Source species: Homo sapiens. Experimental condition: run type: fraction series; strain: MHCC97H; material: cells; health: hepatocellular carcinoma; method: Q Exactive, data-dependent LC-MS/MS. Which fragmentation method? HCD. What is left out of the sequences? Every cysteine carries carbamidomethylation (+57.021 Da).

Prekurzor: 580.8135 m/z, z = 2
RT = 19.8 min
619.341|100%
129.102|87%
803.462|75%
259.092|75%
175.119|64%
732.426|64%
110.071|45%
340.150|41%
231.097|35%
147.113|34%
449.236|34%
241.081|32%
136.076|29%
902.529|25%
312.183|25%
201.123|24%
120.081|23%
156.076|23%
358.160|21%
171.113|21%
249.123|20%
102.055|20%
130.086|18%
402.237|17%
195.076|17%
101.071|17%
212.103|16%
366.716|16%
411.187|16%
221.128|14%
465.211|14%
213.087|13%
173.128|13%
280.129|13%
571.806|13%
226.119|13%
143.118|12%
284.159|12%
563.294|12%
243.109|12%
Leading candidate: EEVALGLHHR [0.99]
PTMs: none
Mass error: +2.3 ppm
Cleavages seen: 6 of 9
Protein match: Mitochondrial potassium channel (CCDC51, Q96ER9)
Residues: 50-59
Neutral mass: 1159.612 Da
Residues the ladder does not order: G6-L7
Ion assignments:
* 175.119 = y(1)
* 449.236 = y(3)
* 619.341 = y(5)
* 732.426 = y(6)
* 366.716 = y(6)++
* 803.462 = y(7)
* 402.237 = y(7)++
* 902.529 = y(8)
* 259.092 = b(2)
* 358.160 = b(3)
* 241.081 = b(2)-H2O
* 340.150 = b(3)-H2O
* 411.187 = b(4)-H2O
* 102.055 = a(1)
* 231.097 = a(2)
* 571.806 = precursor-H2O++
* 143.118 = int. VA-CO
* 171.113 = int. VA
* 110.071 = H immonium